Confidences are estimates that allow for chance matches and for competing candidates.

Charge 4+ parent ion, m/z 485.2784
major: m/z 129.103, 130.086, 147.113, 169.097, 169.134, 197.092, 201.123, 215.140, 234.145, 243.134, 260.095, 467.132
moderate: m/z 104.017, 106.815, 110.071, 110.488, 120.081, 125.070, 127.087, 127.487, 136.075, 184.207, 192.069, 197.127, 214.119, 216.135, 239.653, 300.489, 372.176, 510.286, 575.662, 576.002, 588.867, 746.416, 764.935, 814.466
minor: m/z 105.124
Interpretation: VNPVGLRIGVIRDWESK
Confidence: high
Formula: C87H144N26O24
Precursor mass error: -0.1 ppm
Intensity explained: 39%
Backbone bonds with an ion: 5 of 16
Source protein: Small ribosomal subunit protein uS3 (rpsC, P21465)
Location: 5-21
Taxon: Bacillus subtilis
Observed mass: 1937.084 Da
Order not fixed by the main ion series: V1-N2, G5-E15
Annotated peaks: 234.145: y2, 129.103: y1-H2O, 147.113: y1, 197.092: b2-NH3, 130.086: y1-NH3, 214.119: b2, 576.002: y15+++ iso1, 764.935: y13++, 575.662: y15+++, 216.135: y2-H2O, 510.286: y13+++, 814.466: y14++

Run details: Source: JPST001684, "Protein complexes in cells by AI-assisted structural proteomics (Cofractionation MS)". The biological source of the sample is Bacillus subtilis subsp. subtilis str. 168. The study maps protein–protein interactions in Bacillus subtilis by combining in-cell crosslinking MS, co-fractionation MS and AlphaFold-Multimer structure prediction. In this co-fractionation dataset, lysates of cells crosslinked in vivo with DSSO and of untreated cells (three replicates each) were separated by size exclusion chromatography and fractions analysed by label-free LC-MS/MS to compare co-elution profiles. The proteins underwent trypsin digestion. MS used: Q Exactive.